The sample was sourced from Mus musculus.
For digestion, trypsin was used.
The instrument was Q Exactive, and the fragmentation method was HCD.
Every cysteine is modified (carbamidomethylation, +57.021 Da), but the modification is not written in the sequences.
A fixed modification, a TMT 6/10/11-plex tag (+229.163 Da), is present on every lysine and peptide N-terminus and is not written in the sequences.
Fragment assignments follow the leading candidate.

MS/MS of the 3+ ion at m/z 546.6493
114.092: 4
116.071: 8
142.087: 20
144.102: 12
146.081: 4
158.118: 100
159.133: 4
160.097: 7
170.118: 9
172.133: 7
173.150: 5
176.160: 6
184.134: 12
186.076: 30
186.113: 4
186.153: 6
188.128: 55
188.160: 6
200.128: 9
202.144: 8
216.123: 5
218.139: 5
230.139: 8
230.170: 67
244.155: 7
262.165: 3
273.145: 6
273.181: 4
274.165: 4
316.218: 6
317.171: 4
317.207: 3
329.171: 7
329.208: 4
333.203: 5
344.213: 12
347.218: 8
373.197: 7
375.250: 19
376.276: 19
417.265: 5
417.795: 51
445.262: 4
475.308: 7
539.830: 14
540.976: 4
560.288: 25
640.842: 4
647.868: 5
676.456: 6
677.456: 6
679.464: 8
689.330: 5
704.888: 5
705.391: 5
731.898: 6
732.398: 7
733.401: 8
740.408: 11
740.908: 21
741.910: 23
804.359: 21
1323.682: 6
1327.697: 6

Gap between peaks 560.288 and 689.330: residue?
Taking the difference yields 129.042, in agreement with glutamate (E), residue mass 129.043.

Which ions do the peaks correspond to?
ion	m/z
intact tag	230.170
a1	316.218
b1	344.213
y1	376.276
a2	417.265
y3²⁺	417.795
b2	445.262
y4²⁺	475.308
y5²⁺	539.830
prec-NH3³⁺	540.976
b3	560.288
y7²⁺	647.868
b4	689.330
b5	804.359

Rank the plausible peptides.
NTDEDTKK - almost certain, 99%

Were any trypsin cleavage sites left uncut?
1, on the C-terminal side of K7.

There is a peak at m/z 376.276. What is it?
mz=376.276; ion=y1; description=the last residue (K), charge 1+

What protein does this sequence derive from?
UTP--glucose-1-phosphate uridylyltransferase (Ugp2, Q91ZJ5), residues 166 to 173.